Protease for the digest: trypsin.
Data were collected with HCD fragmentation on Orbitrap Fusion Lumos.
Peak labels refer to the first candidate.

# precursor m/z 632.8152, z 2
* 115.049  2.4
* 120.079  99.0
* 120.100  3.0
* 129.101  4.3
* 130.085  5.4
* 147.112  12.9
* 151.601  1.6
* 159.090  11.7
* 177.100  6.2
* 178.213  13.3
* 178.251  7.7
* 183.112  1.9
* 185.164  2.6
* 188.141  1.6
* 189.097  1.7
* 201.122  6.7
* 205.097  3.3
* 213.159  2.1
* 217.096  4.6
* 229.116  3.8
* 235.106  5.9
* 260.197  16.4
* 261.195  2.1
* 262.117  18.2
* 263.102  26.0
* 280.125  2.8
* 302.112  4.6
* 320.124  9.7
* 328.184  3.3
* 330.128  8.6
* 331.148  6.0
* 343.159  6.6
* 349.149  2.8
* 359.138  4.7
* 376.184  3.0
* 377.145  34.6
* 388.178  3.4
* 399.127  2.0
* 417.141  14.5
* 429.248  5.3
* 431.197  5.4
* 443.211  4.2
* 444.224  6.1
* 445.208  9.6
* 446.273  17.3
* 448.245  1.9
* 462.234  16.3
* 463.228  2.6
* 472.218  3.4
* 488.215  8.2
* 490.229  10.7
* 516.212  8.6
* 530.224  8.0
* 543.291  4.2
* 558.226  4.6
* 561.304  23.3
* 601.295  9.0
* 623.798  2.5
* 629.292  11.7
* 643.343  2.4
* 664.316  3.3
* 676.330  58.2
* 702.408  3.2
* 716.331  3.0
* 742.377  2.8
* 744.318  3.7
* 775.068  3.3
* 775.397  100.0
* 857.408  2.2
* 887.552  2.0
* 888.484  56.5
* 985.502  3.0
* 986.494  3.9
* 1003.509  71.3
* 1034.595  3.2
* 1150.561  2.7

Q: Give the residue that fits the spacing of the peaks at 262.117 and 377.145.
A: Between the peaks lies a gap of 115.028, matching aspartate (D), for which the residue mass is 115.027.

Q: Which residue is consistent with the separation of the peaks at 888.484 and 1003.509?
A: Taking the difference yields 115.025, in agreement with aspartate (D), residue mass 115.027.

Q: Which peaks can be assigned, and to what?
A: y1 147.112, y2 260.197, y3 446.273, y4 561.304, y5 676.330, y6 775.397, y7 888.484, y8 1003.509, y9 1150.561, b2 115.049, b3 262.117, b4 377.145, b5 490.229, y1-H2O 129.101, y1-NH3 130.085, y3-NH3 429.248, y4-H2O 543.291, y8-H2O 985.502, y8-NH3 986.494, b4-H2O 359.138, b5-H2O 472.218, a4 349.149, a5 462.234, precursor-H2O 2+ 623.798, internal GF-CO 177.100, internal LV-CO 185.164, internal DL-CO 201.122, internal GF 205.097, internal LV 213.159, internal DL 229.116, internal FD-CO 235.106, internal FD 263.102, internal DW 302.112, internal GFD 320.124, internal DLV 328.184, internal VDD 330.128, internal FDL 376.184, internal DDW 417.141, internal DLVD 443.211, internal VDDW 516.212, internal DDWL 530.224, Imm-F 120.079, Imm-W 159.090

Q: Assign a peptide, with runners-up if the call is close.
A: GGFDLVDDWLK, probability 0.99

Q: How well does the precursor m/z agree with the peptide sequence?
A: Calculated m/z 632.8141 implies an error of +1.8 ppm.

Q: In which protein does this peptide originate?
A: Photosystem II D2 protein (psbD, Q1XDD0, Pyropia yezoensis), residues 12 to 22 (shared; other genes: 1).

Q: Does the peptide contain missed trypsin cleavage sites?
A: No missed sites.

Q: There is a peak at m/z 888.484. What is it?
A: The ion at m/z 888.484 is y7, corresponding to the last 7 residues (LVDDWLK), charge 1+.